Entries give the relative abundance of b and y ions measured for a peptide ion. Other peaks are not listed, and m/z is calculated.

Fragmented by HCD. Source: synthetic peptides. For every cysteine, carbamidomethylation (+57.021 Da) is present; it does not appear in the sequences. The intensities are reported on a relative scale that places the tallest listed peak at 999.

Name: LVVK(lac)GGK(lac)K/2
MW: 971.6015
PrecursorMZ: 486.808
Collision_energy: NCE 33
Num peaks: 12
147.113 118 y1
213.160 403 b2
312.228 27 b3
331.198 69 y5++
347.229 82 y2
380.732 181 y6++
404.250 76 y3
430.266 18 y7++
461.272 628 y4
661.388 575 y5
760.456 999 y6
859.525 136 y7

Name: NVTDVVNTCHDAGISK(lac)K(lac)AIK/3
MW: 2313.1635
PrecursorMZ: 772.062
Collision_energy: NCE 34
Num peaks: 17
147.113 395 y1
214.119 999 b2
260.197 254 y2
315.166 276 b3
331.234 353 y3
430.193 192 b4
529.262 160 b5
531.350 341 y4
656.367 152 y11++
731.466 165 y5
818.498 527 y6
931.582 73 y7
988.604 415 y8
1059.641 406 y9
1174.668 490 y10
1311.727 434 y11
1326.574 50 b12

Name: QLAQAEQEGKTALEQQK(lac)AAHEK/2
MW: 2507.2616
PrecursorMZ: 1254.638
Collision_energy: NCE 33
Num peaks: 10
147.113 249 y1
242.150 94 b2
313.187 82 b3
441.246 41 b4
512.283 18 b5
641.325 20 b6
977.497 20 b17++
1048.535 105 b19++
1134.067 105 y20++
1255.628 999 b12

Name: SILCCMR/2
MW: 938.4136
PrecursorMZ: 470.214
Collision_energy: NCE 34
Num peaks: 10
175.119 140 y1
201.123 194 b2
306.159 40 y2
313.614 16 y4++
314.207 8 b3
370.156 16 y5++
466.190 182 y3
626.221 579 y4
739.305 999 y5
852.389 10 y6

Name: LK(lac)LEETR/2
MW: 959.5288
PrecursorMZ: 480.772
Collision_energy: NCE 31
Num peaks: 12
175.119 206 y1
267.630 3 y4++
276.167 219 y2
314.207 302 b2
405.209 144 y3
424.230 91 y6++
427.292 51 b3
534.252 233 y4
556.334 6 b4
647.336 999 y5
685.377 1 b5
847.452 261 y6

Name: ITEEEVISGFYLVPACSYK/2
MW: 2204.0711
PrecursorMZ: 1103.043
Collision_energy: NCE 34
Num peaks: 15
147.113 52 y1
215.139 64 b2
310.176 35 y2
397.208 47 y3
473.224 65 b4
557.239 109 y4
602.267 119 b5
628.276 60 y5
701.335 54 b6
725.329 999 y6
824.397 99 y7
937.481 49 y8
1100.544 57 y9
1304.634 44 y11
1391.666 60 y12

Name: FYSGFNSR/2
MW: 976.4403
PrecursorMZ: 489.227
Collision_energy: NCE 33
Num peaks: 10
175.119 97 y1
262.135 6 y4++
262.151 18 y2
311.139 52 b2
376.194 37 y3
398.171 14 b3
523.262 42 y4
580.284 168 y5
667.316 999 y6
830.379 183 y7

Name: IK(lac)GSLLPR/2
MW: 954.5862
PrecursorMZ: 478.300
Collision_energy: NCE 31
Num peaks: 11
175.119 313 y1
272.172 138 y2
314.207 216 b2
371.229 59 b3
385.256 17 y3
421.758 152 y7++
458.261 30 b4
498.340 36 y4
585.372 88 y5
642.393 999 y6
842.509 269 y7

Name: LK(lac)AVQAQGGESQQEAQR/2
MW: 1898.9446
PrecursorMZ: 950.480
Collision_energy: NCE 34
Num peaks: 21
175.119 187 y1
303.178 68 y2
314.207 802 b2
374.215 165 y3
385.245 999 b3
484.313 133 b4
503.257 95 y4
612.372 56 b5
631.316 100 y5
683.409 37 b6
759.374 63 y6
811.467 20 b7
846.406 247 y7
975.449 52 y8
1032.470 162 y9
1089.492 743 y10
1217.551 408 y11
1288.588 683 y12
1416.646 475 y13
1515.715 247 y14
1586.752 286 y15

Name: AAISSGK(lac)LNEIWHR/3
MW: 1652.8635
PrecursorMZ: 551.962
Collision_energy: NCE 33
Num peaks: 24
143.081 274 b2
175.119 720 y1
256.166 122 b3
306.174 34 y4++
312.178 404 y2
343.198 40 b4
484.259 55 y7++
498.257 831 y3
584.317 138 y8++
611.341 382 y4
612.828 273 y9++
656.344 404 y10++
687.367 39 b7
699.860 753 y11++
740.383 376 b13++
740.384 376 y5
756.402 148 y12++
791.920 36 y13++
854.427 999 y6
967.511 887 y7
1167.627 85 y8
1224.648 113 y9
1311.680 66 y10
1398.712 78 y11

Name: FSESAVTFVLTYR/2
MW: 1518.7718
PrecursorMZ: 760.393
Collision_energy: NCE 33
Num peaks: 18
175.119 203 y1
235.108 251 b2
338.182 62 y2
364.150 49 b3
439.230 122 y3
451.182 36 b4
522.219 43 b5
552.314 194 y4
621.288 17 b6
651.382 211 y5
722.336 9 b7
798.451 346 y6
899.499 999 y7
998.567 586 y8
1069.604 309 y9
1156.636 416 y10
1285.679 170 y11
1372.711 101 y12

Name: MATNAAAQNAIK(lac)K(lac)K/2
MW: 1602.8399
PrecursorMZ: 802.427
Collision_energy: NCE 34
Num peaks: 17
147.113 140 y1
203.085 375 b2
304.133 152 b3
347.229 634 y2
418.175 50 b4
489.213 274 b5
547.345 999 y3
560.250 58 b6
660.429 222 y4
731.466 252 y5
845.509 387 y6
973.568 333 y7
1044.605 861 y8
1115.642 738 y9
1186.679 322 y10
1300.722 157 y11
1401.770 85 y12